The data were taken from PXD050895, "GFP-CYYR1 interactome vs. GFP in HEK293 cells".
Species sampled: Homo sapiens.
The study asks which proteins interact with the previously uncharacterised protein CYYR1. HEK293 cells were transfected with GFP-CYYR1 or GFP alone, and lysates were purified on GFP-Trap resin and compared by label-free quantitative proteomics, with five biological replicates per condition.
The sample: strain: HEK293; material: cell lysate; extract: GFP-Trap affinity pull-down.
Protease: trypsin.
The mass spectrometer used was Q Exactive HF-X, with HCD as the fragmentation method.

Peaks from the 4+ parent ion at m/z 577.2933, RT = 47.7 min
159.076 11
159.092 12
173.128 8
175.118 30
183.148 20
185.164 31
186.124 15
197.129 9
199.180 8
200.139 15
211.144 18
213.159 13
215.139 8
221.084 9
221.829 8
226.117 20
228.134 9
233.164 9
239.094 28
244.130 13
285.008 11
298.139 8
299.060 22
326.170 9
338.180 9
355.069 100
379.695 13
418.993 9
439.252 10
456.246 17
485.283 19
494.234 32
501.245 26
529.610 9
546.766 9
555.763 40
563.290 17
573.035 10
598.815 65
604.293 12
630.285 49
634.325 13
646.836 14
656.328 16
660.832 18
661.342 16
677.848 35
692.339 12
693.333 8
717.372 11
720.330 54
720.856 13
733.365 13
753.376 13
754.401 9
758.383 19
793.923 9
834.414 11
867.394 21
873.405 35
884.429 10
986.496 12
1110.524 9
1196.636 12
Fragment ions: 754.401: y6, 563.290: y9^2, 1196.636: y10, 598.815: y10^2, 634.325: y11^2, 677.848: y12^2, 213.159: b2, 456.246: b4, 753.376: b7, 1110.524: b11, 733.365: y13-NH3^2, 185.164: a2, 573.035: precursor-NH3^4, 298.139: internal PAE, 159.092: imm. W
Call: VIENPAEAQSAALEEGHAWRK (high)
Formula: C100H156N30O33; Mass error: -0.4 ppm; Observed mass: 2305.144 Da